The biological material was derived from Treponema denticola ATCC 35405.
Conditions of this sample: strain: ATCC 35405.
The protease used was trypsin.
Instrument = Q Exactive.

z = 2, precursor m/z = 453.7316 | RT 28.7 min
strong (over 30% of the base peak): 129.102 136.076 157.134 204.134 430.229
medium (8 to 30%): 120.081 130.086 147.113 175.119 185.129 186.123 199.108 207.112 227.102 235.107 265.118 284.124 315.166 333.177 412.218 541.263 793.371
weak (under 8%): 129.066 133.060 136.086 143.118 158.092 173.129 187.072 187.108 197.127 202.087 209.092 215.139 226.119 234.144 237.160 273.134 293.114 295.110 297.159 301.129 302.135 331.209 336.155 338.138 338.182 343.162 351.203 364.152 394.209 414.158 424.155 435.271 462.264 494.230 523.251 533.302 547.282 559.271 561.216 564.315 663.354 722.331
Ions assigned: y1 (147.113), y2 (204.134), y3 (333.177), y4 (430.229), y5 (559.271), y6 (722.331), y7 (793.371), b2 (185.129), y1-H2O (129.102), y1-NH3 (130.086), y2-H2O (186.123), y2-NH3 (187.108), y3-H2O (315.166), y4-H2O (412.218), y5-H2O (541.263), a2 (157.134), int(EG) (187.072), int(EP-CO) (199.108), int(AY-CO) (207.112), int(EP-H2O) (209.092), int(EP) (227.102), int(AY) (235.107), int(YE-CO) (265.118), int(PEG) (284.124), int(YE) (293.114), int(AYE) (364.152), imm(Y) (136.076)
Plausible peptides:
- IAYEPEGK: 99%
Chemical formula: C41H63N9O14
Share of listed intensity explained: 80%
Bonds covered: 7 of 7
Source protein: Outer membrane protein beta-barrel domain-containing protein (TDE_2508, Q73JV3)
Residues: 276-283
Order not shown by the fragments: none